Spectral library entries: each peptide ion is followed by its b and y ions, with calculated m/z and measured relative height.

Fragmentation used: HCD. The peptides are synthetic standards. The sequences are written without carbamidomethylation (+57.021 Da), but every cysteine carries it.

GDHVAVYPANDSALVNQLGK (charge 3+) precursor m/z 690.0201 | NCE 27
147.113 8 y1
159.113 2 y3²⁺
204.134 24 y2
310.115 8 b3
317.218 10 y3
329.698 2 y6²⁺
371.680 3 b7²⁺
386.240 3 y7²⁺
409.183 13 b4
420.206 17 b8²⁺
445.277 9 y4
455.725 6 b9²⁺
480.220 18 b5
512.746 4 b10²⁺
559.320 47 y5
570.259 11 b11²⁺
579.289 51 b6
613.775 11 b12²⁺
649.294 10 b13²⁺
658.388 79 y6
663.854 28 y13²⁺
705.836 10 b14²⁺
742.352 100 b7
745.386 9 y14²⁺
755.370 3 b15²⁺
771.472 60 y7
842.509 35 y8
876.421 5 b17²⁺
910.442 23 b9
929.541 29 y9
1024.485 4 b10
1044.568 16 y10
1158.611 16 y11
1229.648 5 y12
1297.581 8 b13

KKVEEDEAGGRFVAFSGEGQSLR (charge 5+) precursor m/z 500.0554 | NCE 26
129.102 3 b2²⁺
175.119 13 y1
188.121 2 y3²⁺
252.150 5 y4²⁺
280.661 7 y5²⁺
288.203 13 y2
365.193 5 b6²⁺
373.693 2 y7²⁺
375.235 73 y3
417.209 1 y8²⁺
429.714 5 b7²⁺
449.561 3 b12³⁺
465.232 9 b8²⁺
482.584 13 b13³⁺
493.743 2 b9²⁺
503.294 23 y4
506.263 38 b14³⁺
555.286 6 b15³⁺
560.315 60 y5
584.297 12 b16³⁺
603.304 4 b17³⁺
614.351 2 b5
646.318 2 b18³⁺
665.325 3 b19³⁺
673.839 5 b12²⁺
689.358 7 y6
723.373 23 b13²⁺
729.378 5 b6
746.379 7 y7
758.891 100 b14²⁺
832.426 34 b15²⁺
833.411 21 y8
858.420 3 b7
875.942 8 b16²⁺
904.452 22 b17²⁺

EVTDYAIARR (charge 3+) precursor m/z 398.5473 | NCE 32
175.119 25 y1
201.632 1 y3²⁺
229.118 2 b2
258.174 5 y4²⁺
293.693 15 y5²⁺
331.220 1 y2
375.224 100 y6²⁺
402.257 6 y3
432.738 46 y7²⁺
483.262 70 y8²⁺
515.341 6 y4
532.796 4 y9²⁺
586.378 7 y5
749.442 2 y6
864.469 1 y7

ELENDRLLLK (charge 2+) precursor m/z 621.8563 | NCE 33
147.113 98 y1
243.134 24 b2
260.197 62 y2
321.737 2 y5²⁺
372.177 2 b3
373.281 11 y3
379.177 2 b6²⁺
435.719 7 b7²⁺
436.272 7 y7²⁺
486.365 4 y4
500.793 22 y8²⁺
557.335 30 y9²⁺
642.466 25 y5
757.348 21 b6
757.493 14 y6
870.432 38 b7
871.536 46 y7
983.516 99 b8
1000.579 100 y8
1096.600 60 b9
1113.663 9 y9

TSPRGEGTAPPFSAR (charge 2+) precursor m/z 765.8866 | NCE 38
175.119 91 y1
189.087 11 b2
246.156 5 y2
333.188 8 y3
429.209 22 b9²⁺
442.241 20 b4
477.736 21 b10²⁺
577.309 16 y5
628.305 29 b6
671.847 39 y13²⁺
674.362 100 y6
685.326 6 b7
715.363 17 y14²⁺
745.399 37 y7
786.374 16 b8
846.447 15 y8
857.411 91 b9
903.468 72 y9
954.464 6 b10
1032.511 21 y10
1089.532 90 y11
1198.585 9 b12
1285.617 13 b13
1356.654 9 b14